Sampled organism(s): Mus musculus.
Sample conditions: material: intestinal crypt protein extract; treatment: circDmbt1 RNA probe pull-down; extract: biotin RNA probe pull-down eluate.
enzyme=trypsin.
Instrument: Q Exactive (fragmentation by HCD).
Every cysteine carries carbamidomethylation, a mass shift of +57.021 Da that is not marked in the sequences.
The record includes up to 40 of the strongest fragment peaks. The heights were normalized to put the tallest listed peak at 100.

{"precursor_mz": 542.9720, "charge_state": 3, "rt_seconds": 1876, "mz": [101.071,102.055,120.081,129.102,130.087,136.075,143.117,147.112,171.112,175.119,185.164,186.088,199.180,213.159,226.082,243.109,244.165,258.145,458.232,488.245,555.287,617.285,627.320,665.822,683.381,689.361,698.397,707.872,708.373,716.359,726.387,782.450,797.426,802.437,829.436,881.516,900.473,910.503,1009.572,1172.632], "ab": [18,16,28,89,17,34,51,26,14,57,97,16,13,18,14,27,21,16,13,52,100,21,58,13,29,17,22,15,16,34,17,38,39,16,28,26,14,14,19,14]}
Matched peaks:
ion	m/z
immonium Q	101.071
immonium Y	136.075
y1	175.119
a2	185.164
b2	213.159
y4	458.232
y5	555.287
y6	683.381
y12²⁺	707.872
y12²⁺+i	708.373
y7	782.450
y8	881.516
y9	1009.572
y10	1172.632
Top candidate: VINQYQVVKPPADR
Match confidence: very strong
Next best: none close
Modifications: none
Precursor mass error: +3.2 ppm
Matched intensity: 42%
Bonds covered: 9 of 13
Source protein: Ubiquitin carboxyl-terminal hydrolase 10 (Usp10, P52479)
Observed mass: 1625.894 Da